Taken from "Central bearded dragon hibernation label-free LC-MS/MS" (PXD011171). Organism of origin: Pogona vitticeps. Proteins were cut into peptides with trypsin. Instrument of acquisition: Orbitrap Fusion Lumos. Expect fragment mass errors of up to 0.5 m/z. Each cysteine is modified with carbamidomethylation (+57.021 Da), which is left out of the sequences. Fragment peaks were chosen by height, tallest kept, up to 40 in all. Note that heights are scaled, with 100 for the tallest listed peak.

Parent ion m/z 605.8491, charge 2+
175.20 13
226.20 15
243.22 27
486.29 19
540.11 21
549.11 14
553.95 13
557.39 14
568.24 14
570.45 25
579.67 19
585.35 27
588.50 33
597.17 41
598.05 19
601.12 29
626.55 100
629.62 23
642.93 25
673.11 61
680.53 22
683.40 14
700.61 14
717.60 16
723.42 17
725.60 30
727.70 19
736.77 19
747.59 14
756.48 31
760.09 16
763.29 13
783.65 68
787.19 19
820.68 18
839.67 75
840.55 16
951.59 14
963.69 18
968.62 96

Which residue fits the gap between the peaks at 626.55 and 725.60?
The difference is 99.05, which corresponds to valine (V), residue mass 99.07.

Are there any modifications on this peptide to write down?
No, there is none to report.

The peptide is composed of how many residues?
The peptide is 11 residues long.

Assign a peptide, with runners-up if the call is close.
GGQENVPILKR (near certain)

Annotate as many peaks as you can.
| m/z | ion |
|---|---|
| 175.20 | y1 |
| 226.20 | b3-NH3 |
| 243.22 | b3 |
| 486.29 | b5 |
| 549.11 | y9(2+) |
| 557.39 | a6 |
| 585.35 | b6 |
| 597.17 | p-H2O(2+) |
| 626.55 | y5 |
| 725.60 | y6 |
| 839.67 | y7 |
| 840.55 | y7 isotope |
| 968.62 | y8 |